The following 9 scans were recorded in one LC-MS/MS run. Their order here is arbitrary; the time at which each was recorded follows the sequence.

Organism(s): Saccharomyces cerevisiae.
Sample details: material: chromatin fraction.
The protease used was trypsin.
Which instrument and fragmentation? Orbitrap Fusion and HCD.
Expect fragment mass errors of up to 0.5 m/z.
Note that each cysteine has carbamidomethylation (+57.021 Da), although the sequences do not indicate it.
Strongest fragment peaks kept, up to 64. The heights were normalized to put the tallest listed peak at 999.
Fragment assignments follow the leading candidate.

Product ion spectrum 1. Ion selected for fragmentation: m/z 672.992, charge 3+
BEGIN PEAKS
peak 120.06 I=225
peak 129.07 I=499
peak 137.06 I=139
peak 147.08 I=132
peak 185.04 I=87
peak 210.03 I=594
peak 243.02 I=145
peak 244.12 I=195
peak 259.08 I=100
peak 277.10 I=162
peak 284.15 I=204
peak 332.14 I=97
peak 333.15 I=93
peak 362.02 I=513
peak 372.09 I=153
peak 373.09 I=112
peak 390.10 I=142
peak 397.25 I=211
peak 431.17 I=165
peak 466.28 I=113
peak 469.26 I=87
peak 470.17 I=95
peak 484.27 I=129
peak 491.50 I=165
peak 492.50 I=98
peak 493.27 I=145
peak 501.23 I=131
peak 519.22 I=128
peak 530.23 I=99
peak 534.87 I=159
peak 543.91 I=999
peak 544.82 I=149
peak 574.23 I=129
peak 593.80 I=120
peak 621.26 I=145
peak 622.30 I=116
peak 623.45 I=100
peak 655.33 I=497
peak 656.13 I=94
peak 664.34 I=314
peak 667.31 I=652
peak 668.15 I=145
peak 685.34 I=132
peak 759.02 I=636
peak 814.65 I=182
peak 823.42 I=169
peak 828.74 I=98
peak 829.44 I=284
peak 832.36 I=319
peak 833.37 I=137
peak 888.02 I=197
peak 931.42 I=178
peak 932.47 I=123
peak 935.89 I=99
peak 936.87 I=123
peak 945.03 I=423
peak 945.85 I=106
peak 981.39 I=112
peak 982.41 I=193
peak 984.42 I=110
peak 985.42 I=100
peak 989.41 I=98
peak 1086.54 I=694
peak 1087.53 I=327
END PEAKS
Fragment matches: 147.08 y1, 519.22 y5, 989.41 y9, 1086.54 y10, 543.91 y10 2+, 759.02 y14 2+, 823.42 y15 2+, 888.02 y16 2+, 945.03 y17 2+, 243.02 b2, 372.09 b3, 501.23 b4, 685.34 b6, 832.36 b7, 931.42 b8, 466.28 b8 2+, 129.07 y1-H2O, 259.08 y2-NH3, 484.27 b4-NH3, 935.89 b17 2+ or y17-H2O 2+, 120.06 imm F, 833.37 b7 13C, 1087.53 y10 13C
Candidate: KNEEPSFVPGQERGEGEK
Probability correct: 99%
Next best: n/a
RT (min): 23.3

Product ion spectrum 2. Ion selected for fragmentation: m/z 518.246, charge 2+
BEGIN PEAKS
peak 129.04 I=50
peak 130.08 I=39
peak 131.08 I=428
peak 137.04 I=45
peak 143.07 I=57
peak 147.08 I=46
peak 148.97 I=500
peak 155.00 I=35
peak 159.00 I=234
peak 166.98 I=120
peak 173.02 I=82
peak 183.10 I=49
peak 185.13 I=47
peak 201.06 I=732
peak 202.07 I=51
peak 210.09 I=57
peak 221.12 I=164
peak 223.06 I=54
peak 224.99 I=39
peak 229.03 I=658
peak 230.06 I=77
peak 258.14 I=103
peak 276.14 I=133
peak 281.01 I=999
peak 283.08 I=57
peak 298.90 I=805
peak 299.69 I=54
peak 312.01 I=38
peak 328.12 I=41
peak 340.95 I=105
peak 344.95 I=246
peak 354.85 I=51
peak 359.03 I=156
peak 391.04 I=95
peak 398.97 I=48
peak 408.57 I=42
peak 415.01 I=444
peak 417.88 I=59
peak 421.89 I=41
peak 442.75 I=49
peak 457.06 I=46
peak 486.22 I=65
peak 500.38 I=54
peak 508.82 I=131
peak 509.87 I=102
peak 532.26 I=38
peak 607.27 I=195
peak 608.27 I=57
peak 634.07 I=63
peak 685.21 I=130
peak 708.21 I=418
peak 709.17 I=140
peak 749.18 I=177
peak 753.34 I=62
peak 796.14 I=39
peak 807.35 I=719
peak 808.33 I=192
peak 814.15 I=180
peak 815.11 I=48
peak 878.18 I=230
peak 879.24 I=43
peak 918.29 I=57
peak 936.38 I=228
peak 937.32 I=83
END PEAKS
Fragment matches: 147.08 y1, 276.14 y2, 391.04 y3, 607.27 y5, 708.21 y6, 807.35 y7, 936.38 y8, 229.03 b2, 328.12 b3, 129.04 y1-H2O, 258.14 y2-H2O, 918.29 y8-H2O, 201.06 a2, 608.27 y5 13C, 709.17 y6 13C, 808.33 y7 13C, 937.32 y8 13C
Candidate: VEVTSEDEK
Probability correct: 99%
Next best: n/a
RT (min): 14.6

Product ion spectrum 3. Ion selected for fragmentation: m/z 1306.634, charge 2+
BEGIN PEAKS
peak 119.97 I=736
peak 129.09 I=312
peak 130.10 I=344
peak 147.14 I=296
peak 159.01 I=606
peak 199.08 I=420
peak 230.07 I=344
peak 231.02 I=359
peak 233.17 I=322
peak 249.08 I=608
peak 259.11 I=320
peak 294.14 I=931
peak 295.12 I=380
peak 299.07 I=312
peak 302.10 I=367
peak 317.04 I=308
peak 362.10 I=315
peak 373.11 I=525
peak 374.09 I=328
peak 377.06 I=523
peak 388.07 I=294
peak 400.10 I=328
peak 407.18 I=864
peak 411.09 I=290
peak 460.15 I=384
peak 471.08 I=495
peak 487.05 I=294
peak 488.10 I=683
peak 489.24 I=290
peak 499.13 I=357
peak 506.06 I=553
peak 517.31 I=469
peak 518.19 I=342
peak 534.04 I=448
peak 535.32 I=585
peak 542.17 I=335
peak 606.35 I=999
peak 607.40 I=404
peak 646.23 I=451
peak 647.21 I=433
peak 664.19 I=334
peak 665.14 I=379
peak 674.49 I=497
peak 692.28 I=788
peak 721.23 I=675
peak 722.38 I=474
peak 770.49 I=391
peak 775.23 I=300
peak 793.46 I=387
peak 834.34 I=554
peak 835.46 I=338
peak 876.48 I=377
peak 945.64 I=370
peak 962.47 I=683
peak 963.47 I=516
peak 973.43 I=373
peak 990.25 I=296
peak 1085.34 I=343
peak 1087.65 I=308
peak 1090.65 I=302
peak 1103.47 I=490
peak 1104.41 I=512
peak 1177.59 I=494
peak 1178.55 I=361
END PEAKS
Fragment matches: 147.14 y1, 294.14 y2, 407.18 y3, 535.32 y4, 606.35 y5, 721.23 y6, 834.34 y7, 962.47 y8, 1090.65 y9, 1177.59 y10, 506.06 b4, 692.28 b5, 129.09 y1-H2O, 517.31 y4-H2O, 259.11 b2-H2O, 373.11 b3-H2O, 488.10 b4-H2O, 775.23 b6-H2O, 990.25 b8-H2O, 1103.47 b9-H2O, 1104.41 b9-NH3, 249.08 a2, 119.97 imm F, 159.01 imm W, 489.24 b4-H2O 13C, 607.40 y5 13C, 835.46 y7 13C, 963.47 y8 13C, 1178.55 y10 13C
Candidate: EFNDWTTNLSNLSQQLDAQIFK
Probability correct: 99%
Next best: n/a
RT (min): 76.1

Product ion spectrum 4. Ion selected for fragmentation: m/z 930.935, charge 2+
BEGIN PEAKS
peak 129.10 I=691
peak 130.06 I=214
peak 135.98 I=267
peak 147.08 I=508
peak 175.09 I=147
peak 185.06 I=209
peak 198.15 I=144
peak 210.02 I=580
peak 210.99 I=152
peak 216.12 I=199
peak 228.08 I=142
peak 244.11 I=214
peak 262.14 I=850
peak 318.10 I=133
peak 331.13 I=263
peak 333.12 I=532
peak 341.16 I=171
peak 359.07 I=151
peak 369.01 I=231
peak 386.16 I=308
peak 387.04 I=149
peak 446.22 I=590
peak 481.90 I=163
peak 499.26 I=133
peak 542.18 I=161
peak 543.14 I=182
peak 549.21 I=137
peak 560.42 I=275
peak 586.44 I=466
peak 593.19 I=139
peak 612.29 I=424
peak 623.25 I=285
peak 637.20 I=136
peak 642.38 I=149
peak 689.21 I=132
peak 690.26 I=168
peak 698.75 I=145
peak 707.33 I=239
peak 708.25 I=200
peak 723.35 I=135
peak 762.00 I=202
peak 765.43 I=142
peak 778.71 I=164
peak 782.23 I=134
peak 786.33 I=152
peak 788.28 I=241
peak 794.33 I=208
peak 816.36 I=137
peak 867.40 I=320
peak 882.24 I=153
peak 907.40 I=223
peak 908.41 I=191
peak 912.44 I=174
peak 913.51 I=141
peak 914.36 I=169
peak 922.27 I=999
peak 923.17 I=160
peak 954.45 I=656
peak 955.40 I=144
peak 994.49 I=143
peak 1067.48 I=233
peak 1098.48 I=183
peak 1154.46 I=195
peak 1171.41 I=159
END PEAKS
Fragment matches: 147.08 y1, 262.14 y2, 333.12 y3, 446.22 y4, 560.42 y5, 723.35 y6, 867.40 y8, 954.45 y9, 1067.48 y10, 1154.46 y11, 216.12 b2, 331.13 b3, 593.19 b5, 707.33 b6, 794.33 b7, 907.40 b8, 994.49 b9, 129.10 y1-H2O, 244.11 y2-H2O, 198.15 b2-H2O, 689.21 b6-H2O, 690.26 b6-NH3, 922.27 prec-H2O 2+, 135.98 imm Y, 955.40 y9 13C
Candidate: KSDDFNSLSGSYNLADK
Probability correct: 99%
Next best: n/a
RT (min): 41.0

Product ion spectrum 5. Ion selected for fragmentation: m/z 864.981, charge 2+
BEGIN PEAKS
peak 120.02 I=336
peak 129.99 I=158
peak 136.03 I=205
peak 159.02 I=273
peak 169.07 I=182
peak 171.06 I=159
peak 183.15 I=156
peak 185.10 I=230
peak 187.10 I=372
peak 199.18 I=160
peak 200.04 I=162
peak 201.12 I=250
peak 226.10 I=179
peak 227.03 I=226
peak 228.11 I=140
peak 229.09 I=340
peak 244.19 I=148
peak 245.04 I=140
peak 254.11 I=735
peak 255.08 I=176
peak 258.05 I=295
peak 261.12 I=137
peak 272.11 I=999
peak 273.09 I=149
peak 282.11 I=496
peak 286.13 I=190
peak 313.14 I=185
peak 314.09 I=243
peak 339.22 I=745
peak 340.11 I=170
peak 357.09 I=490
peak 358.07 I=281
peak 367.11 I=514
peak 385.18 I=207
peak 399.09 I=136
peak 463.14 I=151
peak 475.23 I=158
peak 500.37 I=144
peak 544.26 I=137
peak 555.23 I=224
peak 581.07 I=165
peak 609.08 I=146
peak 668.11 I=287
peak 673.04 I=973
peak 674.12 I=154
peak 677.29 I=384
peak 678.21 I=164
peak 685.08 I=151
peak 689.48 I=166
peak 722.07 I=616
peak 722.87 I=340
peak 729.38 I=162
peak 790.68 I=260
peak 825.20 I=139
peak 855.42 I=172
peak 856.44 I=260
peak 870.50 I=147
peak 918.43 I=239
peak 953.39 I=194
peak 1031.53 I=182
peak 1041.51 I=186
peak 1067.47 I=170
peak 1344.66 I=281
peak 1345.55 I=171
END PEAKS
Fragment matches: 261.12 y2, 475.23 y4, 677.29 y6, 918.43 y8, 1031.53 y9, 581.07 y10 2+, 1344.66 y12, 673.04 y12 2+, 729.38 y13 2+, 171.06 b2, 272.11 b3, 385.18 b4, 254.11 b3-H2O, 367.11 b4-H2O, 244.19 a3, 678.21 y6 13C, 1345.55 y12 13C
Candidate: LGTIPSEIQIMATLNK
Probability correct: 99%
Next best: n/a
RT (min): 63.4

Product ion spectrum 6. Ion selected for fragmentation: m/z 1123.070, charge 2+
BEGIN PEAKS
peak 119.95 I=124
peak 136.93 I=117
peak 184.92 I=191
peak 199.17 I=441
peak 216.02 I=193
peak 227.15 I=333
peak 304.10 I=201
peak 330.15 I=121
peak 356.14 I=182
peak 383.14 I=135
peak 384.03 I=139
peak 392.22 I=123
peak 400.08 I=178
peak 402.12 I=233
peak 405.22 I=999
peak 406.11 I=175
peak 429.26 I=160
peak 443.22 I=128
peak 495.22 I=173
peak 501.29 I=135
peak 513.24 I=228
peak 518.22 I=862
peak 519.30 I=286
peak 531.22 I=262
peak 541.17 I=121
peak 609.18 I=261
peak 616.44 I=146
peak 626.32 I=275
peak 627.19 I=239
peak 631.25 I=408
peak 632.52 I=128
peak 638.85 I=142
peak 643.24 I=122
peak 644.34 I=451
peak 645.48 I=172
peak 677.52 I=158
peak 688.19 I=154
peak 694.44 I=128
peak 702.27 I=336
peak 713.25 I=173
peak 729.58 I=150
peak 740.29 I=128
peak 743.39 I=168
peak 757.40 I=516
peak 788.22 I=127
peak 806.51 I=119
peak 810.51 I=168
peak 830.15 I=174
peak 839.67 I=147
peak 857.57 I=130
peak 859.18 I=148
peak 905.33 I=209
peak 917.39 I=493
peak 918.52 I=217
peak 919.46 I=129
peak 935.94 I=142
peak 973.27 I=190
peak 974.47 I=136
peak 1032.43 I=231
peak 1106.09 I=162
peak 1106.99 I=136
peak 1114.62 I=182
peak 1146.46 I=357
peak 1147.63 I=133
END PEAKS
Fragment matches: 304.10 y2, 405.22 y3, 518.22 y4, 631.25 y5, 702.27 y6, 917.39 y8, 1032.43 y9, 1146.46 y10, 227.15 b2, 356.14 b3, 443.22 b4, 644.34 b6, 757.40 b7, 626.32 b6-H2O, 740.29 b7-NH3, 199.17 a2, 406.11 y3 13C, 519.30 y4 13C, 645.48 b6 13C, 918.52 y8 13C, 1147.63 y10 13C
Candidate: ILESSNIVNENDSQAIITER
Probability correct: 99%
Next best: n/a
RT (min): 50.0

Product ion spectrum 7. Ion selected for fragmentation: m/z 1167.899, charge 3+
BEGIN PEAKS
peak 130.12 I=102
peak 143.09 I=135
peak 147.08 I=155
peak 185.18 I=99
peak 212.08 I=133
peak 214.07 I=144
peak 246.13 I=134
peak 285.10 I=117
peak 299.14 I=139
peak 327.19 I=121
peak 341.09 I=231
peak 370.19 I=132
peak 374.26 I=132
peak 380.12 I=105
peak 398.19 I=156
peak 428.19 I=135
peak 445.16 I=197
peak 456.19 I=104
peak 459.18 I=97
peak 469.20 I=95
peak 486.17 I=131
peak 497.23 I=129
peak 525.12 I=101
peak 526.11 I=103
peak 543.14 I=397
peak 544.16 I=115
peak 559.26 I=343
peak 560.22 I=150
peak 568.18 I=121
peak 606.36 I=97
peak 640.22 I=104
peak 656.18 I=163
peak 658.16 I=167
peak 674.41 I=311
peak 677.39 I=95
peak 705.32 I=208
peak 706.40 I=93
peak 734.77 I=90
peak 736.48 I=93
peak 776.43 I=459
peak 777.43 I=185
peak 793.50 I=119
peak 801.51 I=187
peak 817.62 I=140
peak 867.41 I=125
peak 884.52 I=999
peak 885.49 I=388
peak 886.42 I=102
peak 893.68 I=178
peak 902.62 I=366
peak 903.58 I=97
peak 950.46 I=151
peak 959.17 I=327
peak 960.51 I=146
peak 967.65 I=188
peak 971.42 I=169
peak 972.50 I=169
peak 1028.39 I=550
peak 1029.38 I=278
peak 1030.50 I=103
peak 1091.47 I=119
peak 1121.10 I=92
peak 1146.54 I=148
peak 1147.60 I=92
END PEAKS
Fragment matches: 147.08 y1, 246.13 y2, 374.26 y3, 445.16 y4, 559.26 y5, 674.41 y6, 884.52 y8, 971.42 y9, 486.17 y9 2+, 1028.39 y10, 793.50 y16 2+, 1121.10 y22 2+, 285.10 b4, 398.19 b5, 497.23 b6, 705.32 b8, 776.43 b9, 960.51 b11, 1146.54 b12, 801.51 b16 2+, 902.62 b18 2+, 959.17 b19 2+, 867.41 y8-NH3, 143.09 a2, 370.19 a5, 677.39 a8, 560.22 y5 13C, 706.40 b8 13C, 777.43 b9 13C, 885.49 y8 13C, 1029.38 y10 13C, 1147.60 b12 13C
Candidate: AVGGIVAHAPSWDPNESDLVGGTNEGSPLDNAQVK
Probability correct: 99%
Next best: n/a
RT (min): 56.3

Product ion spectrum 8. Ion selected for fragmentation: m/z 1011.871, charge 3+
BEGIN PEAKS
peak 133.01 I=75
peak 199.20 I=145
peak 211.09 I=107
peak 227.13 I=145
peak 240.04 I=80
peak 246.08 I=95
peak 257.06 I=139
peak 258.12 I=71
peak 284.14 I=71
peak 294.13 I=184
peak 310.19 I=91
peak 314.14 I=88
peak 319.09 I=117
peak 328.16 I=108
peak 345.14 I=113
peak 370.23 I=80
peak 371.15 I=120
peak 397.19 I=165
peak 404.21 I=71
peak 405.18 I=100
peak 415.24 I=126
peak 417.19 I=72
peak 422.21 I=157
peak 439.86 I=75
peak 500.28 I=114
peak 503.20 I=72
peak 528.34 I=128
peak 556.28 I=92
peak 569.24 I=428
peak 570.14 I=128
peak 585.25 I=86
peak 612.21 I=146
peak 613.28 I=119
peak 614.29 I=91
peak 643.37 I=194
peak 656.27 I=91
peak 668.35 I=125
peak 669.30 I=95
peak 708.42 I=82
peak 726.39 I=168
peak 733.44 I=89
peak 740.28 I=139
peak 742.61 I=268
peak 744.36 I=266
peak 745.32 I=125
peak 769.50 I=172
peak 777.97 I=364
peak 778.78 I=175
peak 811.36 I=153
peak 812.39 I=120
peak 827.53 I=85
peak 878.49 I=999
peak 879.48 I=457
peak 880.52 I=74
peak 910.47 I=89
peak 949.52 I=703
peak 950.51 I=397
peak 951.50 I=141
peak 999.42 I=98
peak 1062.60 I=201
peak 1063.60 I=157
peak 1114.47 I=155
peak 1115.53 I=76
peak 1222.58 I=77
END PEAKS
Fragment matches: 294.13 y2, 422.21 y3, 569.24 y4, 668.35 y5, 878.49 y7, 439.86 y7 2+, 949.52 y8, 1062.60 y9, 1222.58 y10, 227.13 b2, 314.14 b3, 415.24 b4, 528.34 b5, 643.37 b6, 744.36 b7, 999.42 b10, 1114.47 b11, 742.61 b14 2+, 777.97 b15 2+, 827.53 b16 2+, 404.21 y3-H2O, 405.18 y3-NH3, 397.19 b4-H2O, 726.39 b7-H2O, 910.47 b9-H2O, 733.44 b14-H2O 2+, 500.28 a5 or b10 2+, 570.14 y4 13C, 745.32 b7 13C, 879.48 y7 13C, 950.51 y8 13C, 1063.60 y9 13C, 1115.53 b11 13C
Candidate: LLSTLDTPSADIQQAVSACIAPLVFQFK
Probability correct: 99%
Next best: n/a
RT (min): 76.7

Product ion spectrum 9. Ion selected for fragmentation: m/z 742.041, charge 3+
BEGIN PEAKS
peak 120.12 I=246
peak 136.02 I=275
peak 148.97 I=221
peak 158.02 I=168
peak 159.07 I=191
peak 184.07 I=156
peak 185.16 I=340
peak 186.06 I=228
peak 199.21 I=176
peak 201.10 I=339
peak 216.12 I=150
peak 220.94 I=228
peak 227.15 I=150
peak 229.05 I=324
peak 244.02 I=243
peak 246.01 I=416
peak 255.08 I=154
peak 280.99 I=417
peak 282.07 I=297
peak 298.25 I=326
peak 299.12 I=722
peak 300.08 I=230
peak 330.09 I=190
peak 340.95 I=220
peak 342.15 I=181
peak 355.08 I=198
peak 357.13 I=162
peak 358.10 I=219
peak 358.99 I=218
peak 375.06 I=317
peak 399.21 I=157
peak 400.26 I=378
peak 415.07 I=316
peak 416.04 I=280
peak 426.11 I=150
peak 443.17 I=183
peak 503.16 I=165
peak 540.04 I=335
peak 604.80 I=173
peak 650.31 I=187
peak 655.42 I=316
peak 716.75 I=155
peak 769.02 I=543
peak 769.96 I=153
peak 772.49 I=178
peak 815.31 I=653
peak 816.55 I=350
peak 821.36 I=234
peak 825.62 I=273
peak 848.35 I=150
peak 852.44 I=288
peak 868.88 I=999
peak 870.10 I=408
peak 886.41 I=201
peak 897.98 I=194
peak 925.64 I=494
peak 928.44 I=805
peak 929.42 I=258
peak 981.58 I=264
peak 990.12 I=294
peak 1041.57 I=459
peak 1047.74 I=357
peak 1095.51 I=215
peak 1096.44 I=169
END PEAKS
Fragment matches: 852.44 y6, 1095.51 y8, 604.80 y9 2+, 769.02 y12 2+, 825.62 y13 2+, 868.88 y14 2+, 925.64 y15 2+, 990.12 y16 2+, 246.01 b2, 375.06 b3, 229.05 b2-NH3, 357.13 b3-H2O, 358.10 b3-NH3, 886.41 b8-NH3, 981.58 y7 or y16-NH3 2+, 120.12 imm F, 159.07 imm W, 1096.44 y8 13C
Candidate: MNELSLSQLLNEWDTFRK
Probability correct: 99%
Next best: n/a
RT (min): 71.9